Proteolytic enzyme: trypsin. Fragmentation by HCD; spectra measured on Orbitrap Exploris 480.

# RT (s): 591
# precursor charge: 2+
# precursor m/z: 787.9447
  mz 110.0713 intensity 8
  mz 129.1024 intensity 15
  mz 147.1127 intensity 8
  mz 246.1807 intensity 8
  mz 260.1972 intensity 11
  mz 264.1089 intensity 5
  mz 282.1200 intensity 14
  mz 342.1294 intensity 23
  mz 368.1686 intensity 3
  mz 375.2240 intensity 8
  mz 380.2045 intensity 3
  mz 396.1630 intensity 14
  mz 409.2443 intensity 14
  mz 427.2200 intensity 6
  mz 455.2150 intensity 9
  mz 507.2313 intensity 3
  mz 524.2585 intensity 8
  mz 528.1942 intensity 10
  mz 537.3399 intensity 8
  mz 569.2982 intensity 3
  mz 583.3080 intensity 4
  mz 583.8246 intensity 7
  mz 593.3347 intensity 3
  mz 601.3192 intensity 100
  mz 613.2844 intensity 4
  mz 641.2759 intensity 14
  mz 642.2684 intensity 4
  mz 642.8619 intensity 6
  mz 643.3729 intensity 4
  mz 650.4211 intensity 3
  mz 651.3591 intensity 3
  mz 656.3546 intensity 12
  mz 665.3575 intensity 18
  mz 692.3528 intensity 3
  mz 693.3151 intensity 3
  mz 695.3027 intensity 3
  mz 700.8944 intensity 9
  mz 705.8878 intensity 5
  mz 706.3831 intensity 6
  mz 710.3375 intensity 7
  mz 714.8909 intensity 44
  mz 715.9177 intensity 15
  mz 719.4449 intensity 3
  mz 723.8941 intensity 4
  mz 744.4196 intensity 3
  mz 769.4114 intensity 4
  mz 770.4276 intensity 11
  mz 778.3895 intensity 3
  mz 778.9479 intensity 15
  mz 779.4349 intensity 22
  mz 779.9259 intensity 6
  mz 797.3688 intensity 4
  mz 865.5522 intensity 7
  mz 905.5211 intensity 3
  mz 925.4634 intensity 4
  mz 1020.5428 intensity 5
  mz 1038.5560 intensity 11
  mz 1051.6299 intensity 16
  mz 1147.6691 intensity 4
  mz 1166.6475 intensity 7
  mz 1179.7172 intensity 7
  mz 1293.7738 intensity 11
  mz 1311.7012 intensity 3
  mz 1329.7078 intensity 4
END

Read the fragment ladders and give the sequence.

Precursor: m/z 787.9447; charge: 2+; neutral mass: 1573.875 Da.

The y-ion series, read from the C-terminus, with a start of 19.018 (water plus a proton):
y1 147.1127: +128.0949 = K
y2 246.1807: +99.0680 = V
y3 409.2443: +163.0636 = Y
y4 537.3399: +128.0956 = K
y5 650.4211: +113.0812 = L/I
y7 865.5522: +215.1311 = a gap (could be K + S, in either order)
y8 1051.6299: +186.0777 = W
y9 1179.7172: +128.0873 = K
y10 1293.7738: +114.0566 = N
The gap from the last y ion to the whole peptide (MH+) is 281.11, which corresponds to residues not identified by this step

b series (read from the N-terminus; start 1.007, a proton):
b ion 282.1200: +281.1127 = residues not identified by this step
b ion 396.1630: +114.0430 = N
b ion 524.2585: +128.0955 = K
b ion 710.3375: +186.0790 = W
b ion 797.3688: +87.0313 = S
b ion 925.4634: +128.0946 = K
b ion 1038.5560: +113.0926 = L/I
b ion 1166.6475: +128.0915 = K
b ion 1329.7078: +163.0603 = Y
From the last b ion to the whole peptide (MH+, less water): 227.16 = a gap (could be K + V, in either order)

So far the sequence reads (281.1127 Da)NKWSKLKYVK, with masses in place of the unread parts. Leu and Ile weigh the same, so both are written L.

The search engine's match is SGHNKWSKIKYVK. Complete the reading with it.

SGH accounts for the 281.1127 gap (calc. 281.112).
Whole peptide: calculated 1573.873 Da, measured 1573.875.

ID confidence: confident
Peaks accounted for: 147.1127 y1, 246.1807 y2, 409.2443 y3, 537.3399 y4, 650.4211 y5, 865.5522 y7, 1051.6299 y8, 1179.7172 y9, 1293.7738 y10, 715.9177 y11(2+), 282.1200 b3, 396.1630 b4, 524.2585 b5, 710.3375 b6, 797.3688 b7, 925.4634 b8, 1038.5560 b9, 1166.6475 b10, 583.8246 b10(2+), 1329.7078 b11, 665.3575 b11(2+), 714.8909 b12(2+), 129.1024 y1-H2O, 264.1089 b3-H2O, 507.2313 b5-NH3, 693.3151 b6-NH3, 1020.5428 b9-H2O, 1311.7012 b11-H2O, 656.3546 b11-H2O(2+), 705.8878 b12-H2O(2+), 706.3831 b12-NH3(2+), 368.1686 a4, 779.4349 prec-NH3(2+), 380.2045 int. HNK, 110.0713 Imm-H